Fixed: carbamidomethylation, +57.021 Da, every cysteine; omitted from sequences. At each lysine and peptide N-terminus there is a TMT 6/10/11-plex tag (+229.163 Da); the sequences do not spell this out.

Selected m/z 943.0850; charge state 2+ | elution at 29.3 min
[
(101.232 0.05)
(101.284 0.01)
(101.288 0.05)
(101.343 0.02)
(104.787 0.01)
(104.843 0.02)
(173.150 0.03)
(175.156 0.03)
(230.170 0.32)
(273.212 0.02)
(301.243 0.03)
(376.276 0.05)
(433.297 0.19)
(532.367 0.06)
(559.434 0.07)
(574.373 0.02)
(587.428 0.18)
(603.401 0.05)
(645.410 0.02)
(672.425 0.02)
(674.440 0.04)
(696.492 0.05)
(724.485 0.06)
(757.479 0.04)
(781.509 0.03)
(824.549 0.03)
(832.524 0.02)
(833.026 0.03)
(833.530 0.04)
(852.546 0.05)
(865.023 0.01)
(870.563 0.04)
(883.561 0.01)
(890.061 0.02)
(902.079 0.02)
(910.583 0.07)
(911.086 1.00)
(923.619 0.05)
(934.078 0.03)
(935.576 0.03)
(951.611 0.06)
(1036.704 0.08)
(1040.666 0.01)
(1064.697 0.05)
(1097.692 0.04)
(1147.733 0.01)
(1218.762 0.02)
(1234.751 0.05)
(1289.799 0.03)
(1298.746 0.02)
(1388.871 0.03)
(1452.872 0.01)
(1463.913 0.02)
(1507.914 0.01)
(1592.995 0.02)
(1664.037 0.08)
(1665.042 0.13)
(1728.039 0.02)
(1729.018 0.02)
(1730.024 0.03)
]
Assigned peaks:
376.276	y1
433.297	y2
532.367	y3
603.401	y4
674.440	y5
1298.746	y11
587.428	b1
724.485	b2
781.509	b3
852.546	b4
951.611	b5
1064.697	b6
1452.872	b10
757.479	y6-CH4SO
870.563	y7-CH4SO
1040.666	y9-CH4SO
1097.692	y10-CH4SO
1234.751	y11-CH4SO
1147.733	b7-CH4SO
1388.871	b10-CH4SO
559.434	a1
696.492	a2
824.549	a4
923.619	a5
1036.704	a6
911.086	parent-CH4SO++
934.078	parent-H2O++
230.170	cleaved tag
Proposed sequence: KHGAVIM[Oxidation]AAVGK
Confidence: 99%
Intensity explained: 74%; Cleavages seen: 11 of 11; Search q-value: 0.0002; Source protein: Hemoglobin subunit alpha-B (LOC109201896, A0A669CKH1); Order not shown by the fragments: none

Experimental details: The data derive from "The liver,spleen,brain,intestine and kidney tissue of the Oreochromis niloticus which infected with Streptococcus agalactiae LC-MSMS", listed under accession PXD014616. The sample material stems from Oreochromis niloticus niloticus. The peptides come from proteins digested with trypsin. The instrument in this experiment was Q Exactive; ions were fragmented by HCD.